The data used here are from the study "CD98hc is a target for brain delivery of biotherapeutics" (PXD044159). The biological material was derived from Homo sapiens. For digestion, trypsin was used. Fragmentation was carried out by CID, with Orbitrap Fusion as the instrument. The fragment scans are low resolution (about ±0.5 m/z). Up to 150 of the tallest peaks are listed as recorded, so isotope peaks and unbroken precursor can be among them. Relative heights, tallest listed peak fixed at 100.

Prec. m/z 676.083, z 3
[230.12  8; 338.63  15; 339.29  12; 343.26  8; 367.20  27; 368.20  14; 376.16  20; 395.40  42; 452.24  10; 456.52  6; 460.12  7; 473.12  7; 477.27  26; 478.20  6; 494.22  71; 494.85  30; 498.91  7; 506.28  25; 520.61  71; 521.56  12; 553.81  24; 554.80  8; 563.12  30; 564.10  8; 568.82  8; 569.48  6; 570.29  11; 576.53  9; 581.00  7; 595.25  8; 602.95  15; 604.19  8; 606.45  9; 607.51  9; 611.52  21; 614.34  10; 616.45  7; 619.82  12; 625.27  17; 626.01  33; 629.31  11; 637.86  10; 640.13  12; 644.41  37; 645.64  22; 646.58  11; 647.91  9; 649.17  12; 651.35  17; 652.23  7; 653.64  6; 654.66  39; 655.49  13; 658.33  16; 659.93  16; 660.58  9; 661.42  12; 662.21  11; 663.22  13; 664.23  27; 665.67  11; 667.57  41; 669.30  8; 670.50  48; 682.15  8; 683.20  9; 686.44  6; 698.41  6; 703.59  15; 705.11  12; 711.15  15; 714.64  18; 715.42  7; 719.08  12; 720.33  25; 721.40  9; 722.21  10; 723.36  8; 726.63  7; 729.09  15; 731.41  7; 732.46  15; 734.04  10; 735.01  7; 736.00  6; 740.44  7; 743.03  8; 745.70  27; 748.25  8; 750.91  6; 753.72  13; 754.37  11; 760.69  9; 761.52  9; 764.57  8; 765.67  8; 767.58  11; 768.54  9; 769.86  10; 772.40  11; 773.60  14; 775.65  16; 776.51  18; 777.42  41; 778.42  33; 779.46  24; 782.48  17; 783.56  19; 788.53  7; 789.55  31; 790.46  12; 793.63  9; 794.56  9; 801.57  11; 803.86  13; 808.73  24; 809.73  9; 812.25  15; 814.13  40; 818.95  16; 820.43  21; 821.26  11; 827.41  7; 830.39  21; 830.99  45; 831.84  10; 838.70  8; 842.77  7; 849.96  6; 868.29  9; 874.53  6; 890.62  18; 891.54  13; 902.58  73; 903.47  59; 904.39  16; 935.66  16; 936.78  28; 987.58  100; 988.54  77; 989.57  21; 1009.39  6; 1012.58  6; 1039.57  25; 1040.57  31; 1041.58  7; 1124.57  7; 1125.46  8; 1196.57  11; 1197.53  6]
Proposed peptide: (tmt)-HPVLLLHPLGGWTK(tmt) - 99%
Formula: C92[13C]8H158N22[15N]2O20 | Monoisotopic mass: 2025.2293 Da | Intensity explained: 32% | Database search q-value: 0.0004 | Protein: Bifunctional 3'-phosphoadenosine 5'-phosphosulfate synthase 2 (PAPSS2, O95340) | Organism: Homo sapiens | Measured neutral mass: 2025.227 Da | Stretches of unproven order: P2-V3, G11-W12
Fragment matches: 376.16 -> y1, 477.27 -> y2, 720.33 -> y4, 777.42 -> y5, 890.62 -> y6, 987.58 -> y7, 494.22 -> y7^2, 1124.57 -> y8, 563.12 -> y8^2, 732.46 -> y11^2, 830.99 -> y13^2, 367.20 -> b1, 789.55 -> b5, 395.40 -> b5^2, 902.58 -> b6, 1039.57 -> b7, 520.61 -> b7^2, 568.82 -> b8^2, 775.65 -> b12^2, 478.20 -> y2+i, 721.40 -> y4+i, 790.46 -> b5+i, 891.54 -> y6+i, 988.54 -> y7+i